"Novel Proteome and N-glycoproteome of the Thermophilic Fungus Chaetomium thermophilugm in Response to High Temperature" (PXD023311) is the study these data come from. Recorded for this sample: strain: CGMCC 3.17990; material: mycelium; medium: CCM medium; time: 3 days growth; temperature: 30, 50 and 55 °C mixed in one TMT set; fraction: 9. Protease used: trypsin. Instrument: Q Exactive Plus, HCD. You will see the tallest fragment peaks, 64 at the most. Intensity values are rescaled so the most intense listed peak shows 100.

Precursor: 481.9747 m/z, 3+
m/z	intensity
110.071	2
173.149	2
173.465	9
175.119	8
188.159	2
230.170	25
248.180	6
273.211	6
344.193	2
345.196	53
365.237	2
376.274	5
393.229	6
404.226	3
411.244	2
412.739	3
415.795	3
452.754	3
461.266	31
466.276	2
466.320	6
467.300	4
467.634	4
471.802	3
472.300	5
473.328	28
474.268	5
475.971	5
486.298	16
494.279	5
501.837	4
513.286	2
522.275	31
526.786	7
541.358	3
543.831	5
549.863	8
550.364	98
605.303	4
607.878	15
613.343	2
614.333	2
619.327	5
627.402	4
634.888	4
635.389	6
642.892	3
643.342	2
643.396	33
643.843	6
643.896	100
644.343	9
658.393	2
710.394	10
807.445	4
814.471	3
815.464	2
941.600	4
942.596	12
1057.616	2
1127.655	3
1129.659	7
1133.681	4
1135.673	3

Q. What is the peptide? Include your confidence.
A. (tmt)-DPATK(tmt)PK(tmt)
Confidence: 0.99

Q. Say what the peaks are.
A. y1 +K(tmt) (376.274) | y2 +P (473.328) | y3++ +K(tmt) (415.795) | y4++ +T (466.320) | y5++ +A (501.837) | y6++ +P (550.364) | b1 +(tmt)-D (345.196) | b3 +PA (513.286) | b4 +T (614.333) | b5++ +K(tmt) (486.298) | y6-H2O++ (541.358) | prec-H2O+++ (475.971) | int. PATK(tmt) (627.402) | tag ion (230.170)